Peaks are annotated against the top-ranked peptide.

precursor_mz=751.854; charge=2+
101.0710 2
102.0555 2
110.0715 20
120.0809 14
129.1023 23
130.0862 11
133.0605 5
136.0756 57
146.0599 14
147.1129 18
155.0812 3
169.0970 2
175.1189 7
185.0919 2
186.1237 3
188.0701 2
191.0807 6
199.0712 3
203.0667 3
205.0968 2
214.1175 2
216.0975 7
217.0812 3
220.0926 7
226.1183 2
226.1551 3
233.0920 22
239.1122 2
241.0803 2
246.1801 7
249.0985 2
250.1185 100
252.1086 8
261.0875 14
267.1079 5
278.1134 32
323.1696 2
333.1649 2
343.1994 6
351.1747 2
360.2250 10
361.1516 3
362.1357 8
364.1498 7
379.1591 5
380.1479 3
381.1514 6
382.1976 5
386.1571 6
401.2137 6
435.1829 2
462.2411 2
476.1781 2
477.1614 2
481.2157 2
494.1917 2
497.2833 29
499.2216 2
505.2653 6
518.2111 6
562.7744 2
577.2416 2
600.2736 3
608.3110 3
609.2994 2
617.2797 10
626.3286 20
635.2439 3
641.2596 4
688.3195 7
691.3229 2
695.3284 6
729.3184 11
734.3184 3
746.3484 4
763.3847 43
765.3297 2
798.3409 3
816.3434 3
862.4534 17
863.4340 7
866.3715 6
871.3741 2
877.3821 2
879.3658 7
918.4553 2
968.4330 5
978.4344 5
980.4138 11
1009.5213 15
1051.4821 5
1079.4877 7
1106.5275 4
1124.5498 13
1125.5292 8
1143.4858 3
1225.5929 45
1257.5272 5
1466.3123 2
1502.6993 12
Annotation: 147.1129 (y1 +K), 246.1801 (y2 +V), 360.2250 (y3 +N), 497.2833 (y4 +H), 626.3286 (y5 +E), 763.3847 (y6 +H), 382.1976 (y6++), 862.4534 (y7 +V), 1009.5213 (y8 +F), 505.2653 (y8++), 1124.5498 (y9 +D), 562.7744 (y9++), 1225.5929 (y10 +T), 278.1134 (b2 +NY), 379.1591 (b3 +T), 494.1917 (b4 +D), 641.2596 (b5 +F), 877.3821 (b7 +VH), 1143.4858 (b9 +EH), 1257.5272 (b10 +N), 129.1023 (y1-H2O), 130.0862 (y1-NH3), 343.1994 (y3-NH3), 608.3110 (y5-H2O), 609.2994 (y5-NH3), 1106.5275 (y9-H2O), 261.0875 (b2-NH3), 361.1516 (b3-H2O), 362.1357 (b3-NH3), 476.1781 (b4-H2O), 477.1614 (b4-NH3), 250.1185 (a2), 1502.6993 (precursor), 186.1237 (NV-CO internal), 199.0712 (TD-H2O internal), 214.1175 (NV internal), 217.0812 (TD internal), 239.1122 (HE-CO internal), 249.0985 (HE-H2O internal), 252.1086 (HN internal), 267.1079 (HE internal), 351.1747 (HNV internal), 364.1498 (TDF internal), 380.1479 (YTD internal), 381.1514 (EHN internal), 518.2111 (HEHN internal), 102.0555 (imm. E), 110.0715 (imm. H), 120.0809 (imm. F), 136.0756 (imm. Y)
Proposed peptide: NYTDFVHEHNVK
Estimated confidence: confident, 99%
Modifications: none
Chemical formula: C67H95N19O21
Theoretical neutral mass: 1501.6950 Da
Bond coverage: 10 of 11
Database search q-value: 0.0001
Source protein: Isoform 2 of Band 4.1-like protein 5 (EPB41L5, Q9HCM4-2)
Organism: Homo sapiens
Order taken from the database: N1-Y2

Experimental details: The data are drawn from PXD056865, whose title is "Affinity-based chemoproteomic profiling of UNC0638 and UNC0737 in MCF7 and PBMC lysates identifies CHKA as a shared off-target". The biological source of the sample is Homo sapiens. The sample: strain: MCF7; material: whole cell lysate; extract: affinity pull-down on immobilised UNC0965 (biotinylated UNC0638). Proteins were proteolysed with trypsin. Source instrument: Q Exactive. These are deconvoluted peaks, so an ion of higher charge, the precursor included, can appear at its 1+ m/z.